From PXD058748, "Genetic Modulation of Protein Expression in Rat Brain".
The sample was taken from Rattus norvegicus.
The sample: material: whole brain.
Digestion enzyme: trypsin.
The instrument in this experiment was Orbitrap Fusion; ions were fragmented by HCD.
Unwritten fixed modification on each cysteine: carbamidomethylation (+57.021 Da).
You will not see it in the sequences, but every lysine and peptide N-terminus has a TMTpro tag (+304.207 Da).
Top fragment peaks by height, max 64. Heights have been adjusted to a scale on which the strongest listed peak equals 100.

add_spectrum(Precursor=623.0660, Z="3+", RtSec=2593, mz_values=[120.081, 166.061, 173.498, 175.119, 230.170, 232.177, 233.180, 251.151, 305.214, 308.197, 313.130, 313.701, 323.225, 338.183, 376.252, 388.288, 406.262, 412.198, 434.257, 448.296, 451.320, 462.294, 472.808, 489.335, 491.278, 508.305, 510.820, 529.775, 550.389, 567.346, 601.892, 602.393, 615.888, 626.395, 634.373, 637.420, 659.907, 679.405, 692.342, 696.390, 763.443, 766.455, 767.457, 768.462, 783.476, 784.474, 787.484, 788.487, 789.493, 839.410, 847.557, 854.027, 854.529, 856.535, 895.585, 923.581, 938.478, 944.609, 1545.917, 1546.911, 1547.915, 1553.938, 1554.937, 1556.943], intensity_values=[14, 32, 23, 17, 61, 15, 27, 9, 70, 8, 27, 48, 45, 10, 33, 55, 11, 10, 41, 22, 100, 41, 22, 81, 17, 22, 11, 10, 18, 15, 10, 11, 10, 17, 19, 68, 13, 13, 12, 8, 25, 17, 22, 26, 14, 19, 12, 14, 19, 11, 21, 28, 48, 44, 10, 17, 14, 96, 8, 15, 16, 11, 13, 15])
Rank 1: EGKPPISVK (prob. 99%)
Modifications: only the fixed ones; Molecular formula: C67[13C]21H150N14[15N]6O22; Calculated mass: 1866.1760 Da; Error: +0.1 ppm; Cleavages seen: 7 of 8; Source protein: AP-1 complex subunit mu-1 (Ap1m1, Q32Q06); Species: Rattus norvegicus; Observed mass: 1866.176 Da
Ions assigned: y1 at 451.32, y6 at 944.61, tag ion at 305.21, y3 at 637.42, b1 at 434.26, b3(2+) at 462.29, y6(2+) at 472.81, y5 at 847.56, y2 at 550.39, b3 at 923.58, b2 at 491.28, b4(2+) at 510.82, a1 at 406.26, a3 at 895.59, b6(2+) at 615.89, internal-PPI at 308.20